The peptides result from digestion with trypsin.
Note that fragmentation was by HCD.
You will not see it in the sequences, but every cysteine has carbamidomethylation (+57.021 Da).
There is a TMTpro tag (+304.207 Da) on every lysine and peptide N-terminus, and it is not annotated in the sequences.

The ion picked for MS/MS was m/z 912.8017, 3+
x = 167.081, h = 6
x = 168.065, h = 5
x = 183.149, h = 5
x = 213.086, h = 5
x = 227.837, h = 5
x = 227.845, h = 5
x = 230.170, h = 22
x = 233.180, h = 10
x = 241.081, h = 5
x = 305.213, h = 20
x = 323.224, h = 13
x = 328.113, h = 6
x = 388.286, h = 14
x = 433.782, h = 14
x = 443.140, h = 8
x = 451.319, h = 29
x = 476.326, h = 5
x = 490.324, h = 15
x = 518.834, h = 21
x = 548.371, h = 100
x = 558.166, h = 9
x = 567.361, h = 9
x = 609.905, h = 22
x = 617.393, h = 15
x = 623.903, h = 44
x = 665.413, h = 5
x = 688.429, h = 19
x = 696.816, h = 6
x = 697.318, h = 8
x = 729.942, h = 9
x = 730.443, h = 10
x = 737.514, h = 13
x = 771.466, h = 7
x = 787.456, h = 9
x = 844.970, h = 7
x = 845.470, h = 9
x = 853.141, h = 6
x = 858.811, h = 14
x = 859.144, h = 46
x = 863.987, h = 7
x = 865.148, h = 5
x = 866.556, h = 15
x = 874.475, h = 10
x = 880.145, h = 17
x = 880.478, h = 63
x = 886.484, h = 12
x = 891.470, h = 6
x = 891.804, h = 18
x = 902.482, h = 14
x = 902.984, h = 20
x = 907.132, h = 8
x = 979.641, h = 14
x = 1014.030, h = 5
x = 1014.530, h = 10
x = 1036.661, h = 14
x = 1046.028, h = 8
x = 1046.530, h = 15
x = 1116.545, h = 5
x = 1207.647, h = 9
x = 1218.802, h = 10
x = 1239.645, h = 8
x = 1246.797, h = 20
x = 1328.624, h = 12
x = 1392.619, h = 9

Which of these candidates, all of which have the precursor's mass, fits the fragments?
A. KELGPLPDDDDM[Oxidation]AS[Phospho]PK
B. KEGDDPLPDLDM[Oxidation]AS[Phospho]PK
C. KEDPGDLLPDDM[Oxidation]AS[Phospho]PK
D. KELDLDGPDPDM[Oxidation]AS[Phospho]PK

A, sequence KELGPLPDDDDM[Oxidation]AS[Phospho]PK.

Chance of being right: 0.99
Identified fragments:
m/z 451.319: y1
m/z 548.371: y2
m/z 737.514: b1
m/z 866.556: b2
m/z 433.782: b2(2+)
m/z 979.641: b3
m/z 490.324: b3(2+)
m/z 1036.661: b4
m/z 518.834: b4(2+)
m/z 567.361: b5(2+)
m/z 1246.797: b6
m/z 623.903: b6(2+)
m/z 729.942: b8(2+)
m/z 787.456: b9(2+)
m/z 844.970: b10(2+)
m/z 902.482: b11(2+)
m/z 617.393: y3-H3PO4
m/z 688.429: y4-H3PO4
m/z 1392.619: y10-H3PO4
m/z 696.816: y10-H3PO4(2+)
m/z 1046.028: b14-H3PO4(2+)
m/z 1218.802: a6
m/z 880.145: precursor-H3PO4(3+)
m/z 891.470: precursor-CH4SO(3+)
m/z 907.132: precursor-NH3(3+)
m/z 213.086: int PD
m/z 328.113: int PDD
m/z 443.140: int PDDD
m/z 558.166: int PDDDD
m/z 305.213: cleaved tag
m/z 697.318: y10-H3PO4(2+) 13C
m/z 730.443: b8(2+) 13C
m/z 845.470: b10(2+) 13C
m/z 902.984: b11(2+) 13C
m/z 1046.530: b14-H3PO4(2+) 13C